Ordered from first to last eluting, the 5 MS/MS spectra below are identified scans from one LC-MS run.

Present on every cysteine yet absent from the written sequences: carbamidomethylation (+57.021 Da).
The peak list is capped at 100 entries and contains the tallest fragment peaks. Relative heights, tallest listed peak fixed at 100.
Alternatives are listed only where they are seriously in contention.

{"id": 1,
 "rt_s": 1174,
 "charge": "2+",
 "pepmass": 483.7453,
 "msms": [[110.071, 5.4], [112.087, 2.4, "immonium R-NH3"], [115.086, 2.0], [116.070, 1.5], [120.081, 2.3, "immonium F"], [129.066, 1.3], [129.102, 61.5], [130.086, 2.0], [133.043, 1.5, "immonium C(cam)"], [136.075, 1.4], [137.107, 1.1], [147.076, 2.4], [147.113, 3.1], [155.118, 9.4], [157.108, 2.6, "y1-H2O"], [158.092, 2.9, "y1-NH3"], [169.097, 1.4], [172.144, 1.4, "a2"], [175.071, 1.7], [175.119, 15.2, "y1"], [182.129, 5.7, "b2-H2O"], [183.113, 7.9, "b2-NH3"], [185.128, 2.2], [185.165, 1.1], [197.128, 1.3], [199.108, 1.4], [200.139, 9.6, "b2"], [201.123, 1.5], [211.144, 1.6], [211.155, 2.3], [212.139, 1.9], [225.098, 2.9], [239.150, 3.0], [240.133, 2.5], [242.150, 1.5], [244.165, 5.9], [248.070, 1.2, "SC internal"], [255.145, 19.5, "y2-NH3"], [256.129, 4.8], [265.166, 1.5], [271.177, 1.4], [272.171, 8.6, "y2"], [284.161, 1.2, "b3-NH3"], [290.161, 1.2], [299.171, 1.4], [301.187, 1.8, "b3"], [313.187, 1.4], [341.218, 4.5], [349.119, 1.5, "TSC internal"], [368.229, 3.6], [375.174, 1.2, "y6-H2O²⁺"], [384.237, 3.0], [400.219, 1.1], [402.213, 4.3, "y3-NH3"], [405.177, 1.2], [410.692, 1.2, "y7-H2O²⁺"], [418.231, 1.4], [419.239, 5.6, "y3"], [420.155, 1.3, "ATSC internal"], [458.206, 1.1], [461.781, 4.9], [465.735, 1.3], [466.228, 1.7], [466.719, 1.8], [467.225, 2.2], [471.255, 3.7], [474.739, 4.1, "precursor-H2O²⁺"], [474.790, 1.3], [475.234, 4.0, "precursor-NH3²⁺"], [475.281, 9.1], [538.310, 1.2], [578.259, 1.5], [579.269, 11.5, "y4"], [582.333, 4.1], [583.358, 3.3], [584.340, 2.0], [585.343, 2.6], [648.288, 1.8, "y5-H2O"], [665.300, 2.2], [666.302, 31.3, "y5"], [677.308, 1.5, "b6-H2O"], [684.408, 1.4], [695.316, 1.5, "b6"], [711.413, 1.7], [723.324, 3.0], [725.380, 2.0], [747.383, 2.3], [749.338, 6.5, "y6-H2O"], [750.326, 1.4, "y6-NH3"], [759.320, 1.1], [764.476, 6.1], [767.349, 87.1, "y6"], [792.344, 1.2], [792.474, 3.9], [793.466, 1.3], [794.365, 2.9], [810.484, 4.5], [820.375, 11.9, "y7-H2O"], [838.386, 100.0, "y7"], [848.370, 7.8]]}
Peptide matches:
1. KATSCFPR | confident
Calculated mass: 965.4753 Da; Bond coverage: 7 of 7

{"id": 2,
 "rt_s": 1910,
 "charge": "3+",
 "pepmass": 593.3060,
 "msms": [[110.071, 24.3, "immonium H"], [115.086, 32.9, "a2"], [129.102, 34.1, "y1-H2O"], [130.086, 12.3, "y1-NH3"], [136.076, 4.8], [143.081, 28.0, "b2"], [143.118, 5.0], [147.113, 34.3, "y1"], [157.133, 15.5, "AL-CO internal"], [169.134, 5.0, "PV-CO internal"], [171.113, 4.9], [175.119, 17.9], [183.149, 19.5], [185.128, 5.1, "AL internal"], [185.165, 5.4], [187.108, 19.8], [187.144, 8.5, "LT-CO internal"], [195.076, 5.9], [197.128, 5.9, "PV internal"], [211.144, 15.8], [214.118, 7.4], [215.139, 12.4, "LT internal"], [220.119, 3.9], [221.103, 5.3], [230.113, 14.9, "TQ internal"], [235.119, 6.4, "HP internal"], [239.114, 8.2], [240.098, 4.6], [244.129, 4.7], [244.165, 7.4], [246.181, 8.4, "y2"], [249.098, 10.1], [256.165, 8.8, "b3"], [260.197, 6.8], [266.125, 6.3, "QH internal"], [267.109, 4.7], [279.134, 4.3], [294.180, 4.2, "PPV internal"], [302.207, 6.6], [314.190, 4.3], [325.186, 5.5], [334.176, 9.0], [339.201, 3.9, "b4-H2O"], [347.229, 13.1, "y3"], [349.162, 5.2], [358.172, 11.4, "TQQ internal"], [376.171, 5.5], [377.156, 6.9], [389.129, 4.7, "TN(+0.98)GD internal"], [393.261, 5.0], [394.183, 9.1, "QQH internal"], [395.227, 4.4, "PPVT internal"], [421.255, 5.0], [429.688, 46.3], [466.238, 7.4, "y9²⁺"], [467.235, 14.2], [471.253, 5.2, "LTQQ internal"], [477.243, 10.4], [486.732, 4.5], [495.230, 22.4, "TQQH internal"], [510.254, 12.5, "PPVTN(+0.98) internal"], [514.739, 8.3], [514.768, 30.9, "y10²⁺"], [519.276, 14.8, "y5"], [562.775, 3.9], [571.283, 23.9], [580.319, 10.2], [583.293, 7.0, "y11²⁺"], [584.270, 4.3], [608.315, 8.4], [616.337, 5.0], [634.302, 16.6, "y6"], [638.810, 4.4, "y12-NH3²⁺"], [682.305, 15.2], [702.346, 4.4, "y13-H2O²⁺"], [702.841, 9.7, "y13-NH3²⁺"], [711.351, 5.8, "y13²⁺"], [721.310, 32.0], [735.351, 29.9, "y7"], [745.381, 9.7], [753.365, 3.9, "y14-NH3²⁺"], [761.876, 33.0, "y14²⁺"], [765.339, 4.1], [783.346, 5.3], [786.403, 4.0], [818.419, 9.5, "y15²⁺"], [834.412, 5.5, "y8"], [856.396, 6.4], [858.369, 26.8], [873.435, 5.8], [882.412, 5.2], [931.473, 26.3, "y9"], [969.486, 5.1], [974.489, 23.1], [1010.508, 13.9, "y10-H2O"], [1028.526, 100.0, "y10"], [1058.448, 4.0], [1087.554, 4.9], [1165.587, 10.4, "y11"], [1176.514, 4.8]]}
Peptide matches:
1. AALTQQHPPVTN(+0.98)GDTVK | confident
Calculated mass: 1776.9006 Da; Bond coverage: 13 of 16
Probable second peptide in the scan: PLTQEEIAQR/2 at m/z 592.82, with y1 175.12, b2 211.14, y5 616.34, y6 745.38, y7 873.44, y8 974.49

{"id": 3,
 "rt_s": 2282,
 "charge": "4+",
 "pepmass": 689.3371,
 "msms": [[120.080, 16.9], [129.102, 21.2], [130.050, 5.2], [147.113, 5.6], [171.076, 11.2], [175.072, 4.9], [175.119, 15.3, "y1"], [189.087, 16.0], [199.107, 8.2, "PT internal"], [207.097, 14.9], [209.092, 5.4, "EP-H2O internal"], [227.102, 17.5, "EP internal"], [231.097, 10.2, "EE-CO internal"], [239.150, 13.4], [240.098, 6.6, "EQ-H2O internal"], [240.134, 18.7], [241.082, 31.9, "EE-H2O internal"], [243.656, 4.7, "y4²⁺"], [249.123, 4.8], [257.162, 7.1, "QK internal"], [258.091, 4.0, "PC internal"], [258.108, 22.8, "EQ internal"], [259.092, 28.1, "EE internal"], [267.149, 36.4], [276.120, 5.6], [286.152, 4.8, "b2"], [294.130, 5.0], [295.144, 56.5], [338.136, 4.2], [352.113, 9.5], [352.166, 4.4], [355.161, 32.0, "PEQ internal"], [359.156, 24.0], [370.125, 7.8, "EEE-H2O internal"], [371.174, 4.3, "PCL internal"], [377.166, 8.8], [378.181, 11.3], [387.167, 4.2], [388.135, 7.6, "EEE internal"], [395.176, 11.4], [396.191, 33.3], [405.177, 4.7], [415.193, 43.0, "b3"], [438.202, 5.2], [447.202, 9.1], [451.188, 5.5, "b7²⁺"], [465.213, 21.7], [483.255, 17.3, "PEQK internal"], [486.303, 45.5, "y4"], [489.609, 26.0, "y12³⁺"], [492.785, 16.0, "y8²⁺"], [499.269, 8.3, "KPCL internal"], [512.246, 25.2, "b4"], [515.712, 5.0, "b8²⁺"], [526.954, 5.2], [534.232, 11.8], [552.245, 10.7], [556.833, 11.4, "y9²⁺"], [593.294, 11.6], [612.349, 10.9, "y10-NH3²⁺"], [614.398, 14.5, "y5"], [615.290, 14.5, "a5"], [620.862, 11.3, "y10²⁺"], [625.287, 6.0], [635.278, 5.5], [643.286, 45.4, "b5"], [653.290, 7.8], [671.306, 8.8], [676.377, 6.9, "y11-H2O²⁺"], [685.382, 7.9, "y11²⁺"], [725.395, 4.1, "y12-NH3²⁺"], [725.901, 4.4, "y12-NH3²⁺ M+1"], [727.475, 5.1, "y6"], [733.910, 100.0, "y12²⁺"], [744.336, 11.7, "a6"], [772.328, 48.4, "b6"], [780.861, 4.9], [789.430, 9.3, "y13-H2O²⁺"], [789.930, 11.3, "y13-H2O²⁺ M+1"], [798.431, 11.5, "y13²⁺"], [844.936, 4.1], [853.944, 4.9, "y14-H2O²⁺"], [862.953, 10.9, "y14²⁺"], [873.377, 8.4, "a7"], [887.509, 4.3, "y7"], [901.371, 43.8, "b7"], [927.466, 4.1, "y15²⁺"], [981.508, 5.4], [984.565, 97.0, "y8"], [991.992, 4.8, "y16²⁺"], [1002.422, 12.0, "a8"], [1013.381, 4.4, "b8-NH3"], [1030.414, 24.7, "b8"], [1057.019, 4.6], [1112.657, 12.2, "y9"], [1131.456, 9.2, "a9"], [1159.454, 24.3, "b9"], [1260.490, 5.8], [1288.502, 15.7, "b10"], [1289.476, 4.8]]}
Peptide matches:
1. REEPMEEEEEPEQKPCLKPTLR | probable
Calculated mass: 2753.3000 Da; Bond coverage: 18 of 21

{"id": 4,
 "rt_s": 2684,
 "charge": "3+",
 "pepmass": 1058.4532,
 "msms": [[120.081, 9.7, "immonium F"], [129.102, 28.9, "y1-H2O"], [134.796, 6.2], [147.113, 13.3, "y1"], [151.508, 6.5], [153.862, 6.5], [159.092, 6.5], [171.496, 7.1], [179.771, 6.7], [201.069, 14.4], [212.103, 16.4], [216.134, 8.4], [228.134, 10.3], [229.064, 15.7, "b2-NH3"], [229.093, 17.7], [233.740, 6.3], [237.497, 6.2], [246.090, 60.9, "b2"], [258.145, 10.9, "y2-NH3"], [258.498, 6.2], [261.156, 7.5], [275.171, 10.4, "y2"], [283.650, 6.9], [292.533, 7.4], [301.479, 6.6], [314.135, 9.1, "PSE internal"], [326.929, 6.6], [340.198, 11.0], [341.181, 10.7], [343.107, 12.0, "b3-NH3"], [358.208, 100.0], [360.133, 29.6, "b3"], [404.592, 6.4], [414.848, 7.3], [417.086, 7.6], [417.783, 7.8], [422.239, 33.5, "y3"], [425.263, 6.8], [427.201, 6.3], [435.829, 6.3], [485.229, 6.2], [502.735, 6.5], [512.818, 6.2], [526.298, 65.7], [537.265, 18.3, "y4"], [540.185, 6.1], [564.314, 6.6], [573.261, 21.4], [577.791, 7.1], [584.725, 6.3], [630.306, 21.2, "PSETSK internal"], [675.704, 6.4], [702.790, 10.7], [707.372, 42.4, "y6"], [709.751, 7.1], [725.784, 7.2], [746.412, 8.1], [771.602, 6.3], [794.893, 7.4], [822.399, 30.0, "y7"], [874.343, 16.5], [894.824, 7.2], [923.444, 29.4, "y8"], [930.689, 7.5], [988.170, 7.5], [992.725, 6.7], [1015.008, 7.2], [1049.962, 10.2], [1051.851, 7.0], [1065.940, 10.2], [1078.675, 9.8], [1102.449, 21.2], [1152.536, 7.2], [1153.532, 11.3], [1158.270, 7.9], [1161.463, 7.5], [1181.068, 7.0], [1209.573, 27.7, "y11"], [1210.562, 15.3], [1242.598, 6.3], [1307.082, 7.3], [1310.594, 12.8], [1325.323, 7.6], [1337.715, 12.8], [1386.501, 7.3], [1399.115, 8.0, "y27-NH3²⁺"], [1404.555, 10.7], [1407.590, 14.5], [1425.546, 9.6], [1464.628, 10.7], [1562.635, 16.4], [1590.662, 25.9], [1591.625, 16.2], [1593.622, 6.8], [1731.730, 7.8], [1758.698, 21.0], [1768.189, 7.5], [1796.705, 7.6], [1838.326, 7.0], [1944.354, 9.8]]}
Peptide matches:
1. MNNPSETSKPSMESGDGNTGTQTN(+0.98)GLDFQK | probable
Calculated mass: 3172.3561 Da; Bond coverage: 10 of 29

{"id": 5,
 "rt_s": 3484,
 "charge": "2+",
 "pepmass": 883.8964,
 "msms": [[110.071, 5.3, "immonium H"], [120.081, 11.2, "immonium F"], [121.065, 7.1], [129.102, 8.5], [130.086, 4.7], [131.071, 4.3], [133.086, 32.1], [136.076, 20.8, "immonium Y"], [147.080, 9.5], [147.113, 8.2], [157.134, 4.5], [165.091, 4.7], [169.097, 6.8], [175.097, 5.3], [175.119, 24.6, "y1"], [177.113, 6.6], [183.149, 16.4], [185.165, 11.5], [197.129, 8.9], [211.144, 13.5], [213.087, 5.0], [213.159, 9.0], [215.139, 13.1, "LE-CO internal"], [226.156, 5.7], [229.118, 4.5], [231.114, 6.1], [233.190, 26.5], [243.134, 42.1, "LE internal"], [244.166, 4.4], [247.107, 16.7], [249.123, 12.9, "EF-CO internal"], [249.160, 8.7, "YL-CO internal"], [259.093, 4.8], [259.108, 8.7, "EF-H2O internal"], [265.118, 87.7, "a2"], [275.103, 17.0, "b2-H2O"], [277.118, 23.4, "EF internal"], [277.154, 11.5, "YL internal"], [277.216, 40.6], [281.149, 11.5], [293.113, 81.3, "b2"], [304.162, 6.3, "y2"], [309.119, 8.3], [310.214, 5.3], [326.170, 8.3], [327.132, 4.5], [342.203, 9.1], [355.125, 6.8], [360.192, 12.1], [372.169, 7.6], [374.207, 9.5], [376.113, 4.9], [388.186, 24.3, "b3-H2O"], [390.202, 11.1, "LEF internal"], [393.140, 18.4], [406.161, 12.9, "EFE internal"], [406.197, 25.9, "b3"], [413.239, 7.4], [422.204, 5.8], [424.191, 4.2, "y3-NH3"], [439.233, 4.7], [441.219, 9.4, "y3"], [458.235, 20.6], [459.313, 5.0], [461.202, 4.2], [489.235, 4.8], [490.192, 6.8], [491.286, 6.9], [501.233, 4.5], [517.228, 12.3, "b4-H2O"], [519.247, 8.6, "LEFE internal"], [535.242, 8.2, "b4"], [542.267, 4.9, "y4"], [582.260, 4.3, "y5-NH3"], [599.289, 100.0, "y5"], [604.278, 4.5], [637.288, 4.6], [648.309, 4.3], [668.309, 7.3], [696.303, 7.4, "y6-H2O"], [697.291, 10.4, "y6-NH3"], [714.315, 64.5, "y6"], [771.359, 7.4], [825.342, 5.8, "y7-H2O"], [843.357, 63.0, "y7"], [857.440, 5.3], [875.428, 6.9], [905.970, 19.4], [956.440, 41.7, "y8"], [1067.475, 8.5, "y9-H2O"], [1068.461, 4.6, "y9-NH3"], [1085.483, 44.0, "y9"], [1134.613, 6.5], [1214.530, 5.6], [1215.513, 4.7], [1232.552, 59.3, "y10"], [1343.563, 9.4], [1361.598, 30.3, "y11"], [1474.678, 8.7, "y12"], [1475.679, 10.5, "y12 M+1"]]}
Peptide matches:
1. EYLEFEIEN(+0.98)GTHER | confident
Calculated mass: 1765.7795 Da; Bond coverage: 12 of 13

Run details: The analysed material came from Homo sapiens. Sample details: clinical group: histologically normal; time: adult; material: B cells; extract: basic reversed-phase peptide fractionation; method: basic reversed-phase fractionation, LTQ Orbitrap Elite; fraction: 20. The digest was prepared with trypsin. Precursor fragmentation: HCD.